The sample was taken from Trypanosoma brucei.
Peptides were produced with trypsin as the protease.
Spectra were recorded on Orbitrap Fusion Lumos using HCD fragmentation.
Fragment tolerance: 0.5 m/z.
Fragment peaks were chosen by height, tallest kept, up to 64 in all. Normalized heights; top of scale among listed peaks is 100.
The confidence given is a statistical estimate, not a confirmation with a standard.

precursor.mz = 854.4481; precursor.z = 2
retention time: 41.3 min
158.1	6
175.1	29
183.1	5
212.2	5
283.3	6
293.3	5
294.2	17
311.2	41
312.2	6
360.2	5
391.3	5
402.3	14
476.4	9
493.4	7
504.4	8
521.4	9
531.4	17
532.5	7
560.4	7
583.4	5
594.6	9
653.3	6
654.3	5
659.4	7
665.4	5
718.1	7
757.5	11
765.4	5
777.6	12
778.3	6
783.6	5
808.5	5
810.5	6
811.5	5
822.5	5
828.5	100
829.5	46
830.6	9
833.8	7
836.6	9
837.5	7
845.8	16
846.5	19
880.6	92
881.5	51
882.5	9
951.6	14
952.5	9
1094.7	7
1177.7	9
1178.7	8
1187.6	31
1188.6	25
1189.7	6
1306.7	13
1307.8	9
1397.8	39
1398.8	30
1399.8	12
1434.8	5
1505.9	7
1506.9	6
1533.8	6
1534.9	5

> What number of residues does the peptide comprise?
A total of 15 residues.

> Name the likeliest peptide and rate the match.
#1 GPRPIPFDAPEEQVR | 99%

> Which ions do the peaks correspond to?
y7 828.5
b8 880.6
b8 M+1 881.5
y7 M+1 829.5
b3 311.2
y12 1397.8
y10 1187.6
y12 M+1 1398.8
y1 175.1
y10 M+1 1188.6
y4 531.4
b3-NH3 294.2
precursor-H2O^2 845.8
b9 951.6
y3 402.3
b12 1306.7
y13^2 777.6
y6 757.5
b5 521.4
y10^2 594.6
b12 M+1 1307.8
b9 M+1 952.5
b9^2 476.4
b11 1177.7
b5-NH3 504.4
b11 M+1 1178.7
a5 493.4
y4 M+1 532.5
a14 1505.9
y7-H2O 810.5
b14 1533.8
y1-NH3 158.1
a3 283.3
b13 1434.8
b14 M+1 1534.9
b3-H2O 293.3
b7 765.4
b4-NH3 391.3

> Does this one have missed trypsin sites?
Zero.

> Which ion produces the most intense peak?
mz=828.5; ion=y7; description=the last 7 residues (APEEQVR), charge 1+

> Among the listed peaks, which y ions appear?
y1, y3, y4, y6, y7, y10, y12 and y13.